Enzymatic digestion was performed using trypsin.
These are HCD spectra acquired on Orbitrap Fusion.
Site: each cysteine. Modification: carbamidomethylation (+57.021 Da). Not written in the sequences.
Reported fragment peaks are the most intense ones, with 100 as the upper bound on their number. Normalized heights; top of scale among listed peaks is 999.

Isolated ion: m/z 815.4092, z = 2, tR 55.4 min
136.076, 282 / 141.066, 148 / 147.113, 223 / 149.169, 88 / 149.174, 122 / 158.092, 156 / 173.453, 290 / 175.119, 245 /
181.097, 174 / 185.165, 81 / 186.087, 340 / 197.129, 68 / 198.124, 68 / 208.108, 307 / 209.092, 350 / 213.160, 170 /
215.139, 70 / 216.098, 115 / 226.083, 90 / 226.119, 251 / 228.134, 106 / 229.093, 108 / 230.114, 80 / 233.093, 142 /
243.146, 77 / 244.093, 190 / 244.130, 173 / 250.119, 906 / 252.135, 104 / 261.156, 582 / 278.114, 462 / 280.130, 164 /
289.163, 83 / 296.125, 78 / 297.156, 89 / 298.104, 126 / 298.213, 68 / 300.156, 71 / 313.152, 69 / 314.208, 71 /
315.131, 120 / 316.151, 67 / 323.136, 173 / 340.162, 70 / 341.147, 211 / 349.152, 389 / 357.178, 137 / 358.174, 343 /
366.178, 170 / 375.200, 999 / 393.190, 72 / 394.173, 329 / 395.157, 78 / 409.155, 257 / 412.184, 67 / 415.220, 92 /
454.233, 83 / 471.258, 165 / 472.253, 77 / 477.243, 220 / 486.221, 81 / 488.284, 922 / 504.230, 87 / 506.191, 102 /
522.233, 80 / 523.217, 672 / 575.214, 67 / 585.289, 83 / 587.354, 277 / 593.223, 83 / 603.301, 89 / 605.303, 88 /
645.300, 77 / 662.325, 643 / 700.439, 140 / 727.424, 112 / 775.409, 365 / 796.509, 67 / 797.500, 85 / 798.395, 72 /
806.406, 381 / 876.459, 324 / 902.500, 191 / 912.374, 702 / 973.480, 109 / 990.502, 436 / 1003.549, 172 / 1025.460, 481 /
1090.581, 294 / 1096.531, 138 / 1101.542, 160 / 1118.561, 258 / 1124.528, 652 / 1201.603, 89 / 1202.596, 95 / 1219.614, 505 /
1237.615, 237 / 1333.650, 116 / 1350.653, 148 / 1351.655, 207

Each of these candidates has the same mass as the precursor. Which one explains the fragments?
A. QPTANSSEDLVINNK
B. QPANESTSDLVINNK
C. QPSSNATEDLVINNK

It's B: QPANESTSDLVINNK. Matched b and y ions: 8 for A, 13 for B and 8 for C.

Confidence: high
Annotated peaks: 147.113 (y1), 158.092 (internal AN-28), 185.165 (internal LV-28), 186.087 (internal AN), 198.124 (a2), 208.108 (b2-18), 209.092 (b2-17), 213.160 (internal LV), 216.098 (internal NE-28), 226.083 (internal NE-18), 226.119 (b2), 228.134 (internal IN), 229.093 (internal NN), 243.146 (y2-18), 244.093 (internal NE), 244.130 (y2-17), 261.156 (y2), 280.130 (b3-17), 297.156 (b3), 315.131 (internal ANE), 316.151 (internal SDL), 358.174 (y3-17), 375.200 (y3), 393.190 (b4-18), 394.173 (b4-17), 412.184 (internal PANE), 415.220 (internal SDLV), 471.258 (y4-17), 488.284 (y4), 522.233 (b5-18), 523.217 (b5-17), 587.354 (y5), 700.439 (y6), 806.406 (parent-18^2+), 902.500 (y8), 912.374 (b9-18), 1003.549 (y9), 1025.460 (b10-18), 1090.581 (y10), 1124.528 (b11-18), 1201.603 (y11-18), 1202.596 (y11-17), 1219.614 (y11), 1237.615 (b12-18), 1333.650 (y12), 1351.655 (b13-18)